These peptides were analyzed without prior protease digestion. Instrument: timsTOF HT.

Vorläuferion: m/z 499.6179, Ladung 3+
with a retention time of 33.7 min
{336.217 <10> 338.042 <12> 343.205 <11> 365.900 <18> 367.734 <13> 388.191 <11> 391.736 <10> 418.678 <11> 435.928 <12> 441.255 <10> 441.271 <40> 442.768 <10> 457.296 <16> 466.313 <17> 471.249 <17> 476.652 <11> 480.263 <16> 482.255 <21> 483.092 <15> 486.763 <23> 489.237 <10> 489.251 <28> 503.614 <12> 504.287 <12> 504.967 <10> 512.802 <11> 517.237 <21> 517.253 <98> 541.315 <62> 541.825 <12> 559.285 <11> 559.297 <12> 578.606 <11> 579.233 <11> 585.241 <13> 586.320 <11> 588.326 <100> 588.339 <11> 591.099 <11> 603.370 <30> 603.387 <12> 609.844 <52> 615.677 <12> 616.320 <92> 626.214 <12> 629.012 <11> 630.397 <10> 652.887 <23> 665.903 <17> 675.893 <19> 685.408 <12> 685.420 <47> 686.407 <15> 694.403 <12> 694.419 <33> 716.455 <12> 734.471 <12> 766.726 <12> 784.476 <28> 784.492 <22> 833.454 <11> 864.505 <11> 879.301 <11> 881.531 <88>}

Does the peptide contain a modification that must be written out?
No modifications to list.

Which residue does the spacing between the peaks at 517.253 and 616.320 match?
The interval measures 99.067 and matches valine (V), residue mass 99.068.

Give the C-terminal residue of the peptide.
Phenylalanine, F.

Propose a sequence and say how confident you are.
RSWSVPVIRHLF
Match probability: 0.90

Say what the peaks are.
685.420 [y5] | 343.205 [y5^2] | 784.476 [y6] | 881.531 [y7] | 441.271 [y7^2] | 517.253 [b4] | 616.320 [b5] | 541.315 [b9^2] | 609.844 [b10^2] | 864.505 [y7-NH3] | 489.251 [a4] | 588.326 [a5] | 466.313 [int PVIR] | 603.370 [int PVIRH] | 716.455 [int PVIRHL]

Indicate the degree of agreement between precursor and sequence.
Since the calculated m/z is 499.6210, the error works out to -6.2 ppm.

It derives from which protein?
DNA (cytosine-5)-methyltransferase 3A (Dnmt3a, O88508), residues 887 to 898 (not unique: other genes encoding it, 2).